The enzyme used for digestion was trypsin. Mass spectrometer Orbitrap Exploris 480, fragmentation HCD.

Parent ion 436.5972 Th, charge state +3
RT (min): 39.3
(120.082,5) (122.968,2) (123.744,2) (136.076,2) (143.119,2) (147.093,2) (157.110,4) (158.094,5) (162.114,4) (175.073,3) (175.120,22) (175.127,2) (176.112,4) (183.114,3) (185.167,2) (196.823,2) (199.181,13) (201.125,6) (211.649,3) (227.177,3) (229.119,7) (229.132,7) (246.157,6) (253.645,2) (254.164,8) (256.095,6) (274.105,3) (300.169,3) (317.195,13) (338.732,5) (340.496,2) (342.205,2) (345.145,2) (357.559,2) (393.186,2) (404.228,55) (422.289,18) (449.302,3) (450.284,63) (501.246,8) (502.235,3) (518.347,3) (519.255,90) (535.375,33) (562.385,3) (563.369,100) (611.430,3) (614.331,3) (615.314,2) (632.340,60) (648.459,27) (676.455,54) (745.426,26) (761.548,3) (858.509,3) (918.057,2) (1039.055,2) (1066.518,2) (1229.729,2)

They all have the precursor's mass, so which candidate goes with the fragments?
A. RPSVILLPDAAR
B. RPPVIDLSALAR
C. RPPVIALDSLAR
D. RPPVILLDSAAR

Answer: D

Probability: 0.99
Ions assigned: {"y1-H2O": 157.110, "y1-NH3": 158.094, "y1": 175.120, "b3^2": 176.112, "int IL-CO": 199.181, "int LD-CO": 201.125, "int IL": 227.177, "int LD": 229.119, "y2-NH3": 229.132, "y2": 246.157, "b2": 254.164, "int DSA-H2O": 256.095, "int DSA": 274.105, "y3-NH3": 300.169, "y3": 317.195, "b6^2": 338.732, "int LLD": 342.205, "int DSAA": 345.145, "y4": 404.228, "a4": 422.289, "b4": 450.284, "y5-H2O": 501.246, "y5": 519.255, "a5": 535.375, "b5": 563.369, "y6-H2O": 614.331, "y6-NH3": 615.314, "y6": 632.340, "a6": 648.459, "b6": 676.455, "y7": 745.426, "y8": 858.509}